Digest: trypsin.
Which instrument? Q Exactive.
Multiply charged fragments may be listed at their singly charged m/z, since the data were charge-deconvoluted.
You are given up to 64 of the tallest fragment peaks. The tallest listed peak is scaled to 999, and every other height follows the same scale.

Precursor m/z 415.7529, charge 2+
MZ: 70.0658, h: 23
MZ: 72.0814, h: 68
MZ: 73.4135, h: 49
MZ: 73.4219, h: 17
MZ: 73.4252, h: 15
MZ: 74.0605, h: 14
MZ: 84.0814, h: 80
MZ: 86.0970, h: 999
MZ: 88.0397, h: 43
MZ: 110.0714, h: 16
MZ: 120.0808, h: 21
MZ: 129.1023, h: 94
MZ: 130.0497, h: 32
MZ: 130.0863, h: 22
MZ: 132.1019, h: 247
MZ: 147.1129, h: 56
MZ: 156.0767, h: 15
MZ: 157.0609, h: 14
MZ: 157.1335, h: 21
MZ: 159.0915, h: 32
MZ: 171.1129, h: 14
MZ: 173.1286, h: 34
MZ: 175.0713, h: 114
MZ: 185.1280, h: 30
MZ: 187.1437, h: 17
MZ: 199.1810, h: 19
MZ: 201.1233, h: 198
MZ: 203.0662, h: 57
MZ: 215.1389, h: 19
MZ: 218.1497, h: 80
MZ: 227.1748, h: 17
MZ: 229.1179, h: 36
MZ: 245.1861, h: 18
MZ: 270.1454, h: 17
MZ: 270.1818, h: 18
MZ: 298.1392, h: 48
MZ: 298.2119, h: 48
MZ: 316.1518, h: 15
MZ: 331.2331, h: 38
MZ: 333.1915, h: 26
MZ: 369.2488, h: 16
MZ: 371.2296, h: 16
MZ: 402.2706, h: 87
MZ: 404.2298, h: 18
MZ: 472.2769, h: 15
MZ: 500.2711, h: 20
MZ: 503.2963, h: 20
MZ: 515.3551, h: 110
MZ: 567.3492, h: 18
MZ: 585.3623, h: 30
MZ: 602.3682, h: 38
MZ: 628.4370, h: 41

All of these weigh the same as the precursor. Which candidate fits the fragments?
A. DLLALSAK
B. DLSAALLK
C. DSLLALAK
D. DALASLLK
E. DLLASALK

C.

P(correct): 98%
Peak annotations:
m/z 147.1129: y1
m/z 218.1497: y2
m/z 331.2331: y3
m/z 402.2706: y4
m/z 515.3551: y5
m/z 628.4370: y6
m/z 203.0662: b2
m/z 316.1518: b3
m/z 500.2711: b5
m/z 129.1023: y1-H2O
m/z 130.0863: y1-NH3
m/z 201.1233: y2-NH3
m/z 298.1392: b3-H2O
m/z 88.0397: a1
m/z 175.0713: a2
m/z 472.2769: a5
m/z 157.1335: internal-LA-CO
m/z 185.1280: internal-LA
m/z 199.1810: internal-LL-CO
m/z 227.1748: internal-LL
m/z 298.2119: internal-LLA
m/z 369.2488: internal-LALA
m/z 84.0814: immonium K-NH3
m/z 86.0970: immonium L/I